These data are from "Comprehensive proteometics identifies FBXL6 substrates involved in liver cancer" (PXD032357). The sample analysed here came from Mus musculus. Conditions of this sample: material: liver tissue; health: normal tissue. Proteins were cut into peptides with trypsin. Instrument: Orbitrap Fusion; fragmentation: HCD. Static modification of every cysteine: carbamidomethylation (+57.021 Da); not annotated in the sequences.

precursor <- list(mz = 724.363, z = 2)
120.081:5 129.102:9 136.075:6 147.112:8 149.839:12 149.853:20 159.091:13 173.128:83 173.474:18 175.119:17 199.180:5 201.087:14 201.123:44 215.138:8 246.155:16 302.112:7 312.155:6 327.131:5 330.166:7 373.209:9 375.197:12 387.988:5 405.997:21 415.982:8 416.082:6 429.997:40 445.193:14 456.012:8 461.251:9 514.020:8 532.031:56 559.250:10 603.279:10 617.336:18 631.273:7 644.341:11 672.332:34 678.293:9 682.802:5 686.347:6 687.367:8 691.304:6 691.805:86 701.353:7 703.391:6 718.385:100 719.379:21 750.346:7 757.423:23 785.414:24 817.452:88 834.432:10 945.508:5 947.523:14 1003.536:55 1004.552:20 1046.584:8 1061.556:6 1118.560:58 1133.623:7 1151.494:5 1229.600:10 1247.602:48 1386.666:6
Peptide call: SLEDWVTK[GG]EAR - 99%
Calculated mass: 1446.7103 Da; Intensity explained: 54%; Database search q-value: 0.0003
Identified fragments: 718.385: y5 | 817.452: y6 | 173.128: a2 | 1118.560: y8 | 1003.536: y7 | 1247.602: y9 | 201.123: b2 | 672.332: y10-NH3++ | 617.336: y4 | 175.119: y1 | 246.155: y2 | 201.087: int. EA | 445.193: b4 | 159.091: immonium W | 375.197: y3 | 603.279: a5 | 1229.600: y9-H2O | 631.273: b5 | 701.353: y5-NH3 | 330.166: b3 | 302.112: int. DW | 312.155: b3-H2O